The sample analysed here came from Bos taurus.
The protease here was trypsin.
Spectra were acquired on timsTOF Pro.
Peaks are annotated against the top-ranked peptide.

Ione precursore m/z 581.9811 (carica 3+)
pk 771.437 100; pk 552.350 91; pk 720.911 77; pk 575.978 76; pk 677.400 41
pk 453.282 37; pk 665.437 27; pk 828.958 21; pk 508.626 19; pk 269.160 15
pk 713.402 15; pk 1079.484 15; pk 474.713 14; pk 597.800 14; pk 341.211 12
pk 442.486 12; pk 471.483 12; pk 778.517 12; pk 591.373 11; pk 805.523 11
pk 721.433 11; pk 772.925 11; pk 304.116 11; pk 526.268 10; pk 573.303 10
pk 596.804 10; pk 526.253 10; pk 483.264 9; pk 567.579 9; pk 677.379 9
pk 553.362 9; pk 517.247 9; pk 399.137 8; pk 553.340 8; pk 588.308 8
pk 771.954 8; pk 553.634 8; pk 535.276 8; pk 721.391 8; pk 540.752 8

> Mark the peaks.
y2 at 269.16, y4 at 453.28, y5 at 552.35, y6 at 665.44, y7 at 778.52, y10(2+) at 591.37, y12(2+) at 677.40, y13(2+) at 720.91, y14(2+) at 771.44, y15(2+) at 828.96, b3 at 304.12, b10 at 1079.48, b11(2+) at 596.80, b9-H2O(2+) at 474.71, parent-H2O(3+) at 575.98

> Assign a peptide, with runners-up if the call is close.
SDTSGDFQKLLVALLH
How sure: 0.99
Other candidates: none

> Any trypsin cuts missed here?
Number missed: 1, directly after K9.

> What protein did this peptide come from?
Annexin (A0AAA9U0R7), residues 337 to 352; the same sequence is also encoded elsewhere (other genes: 3).

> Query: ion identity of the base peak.
The signal at m/z 771.437 corresponds to y14(2+), namely the last 14 residues (TSGDFQKLLVALLH), charge 2+.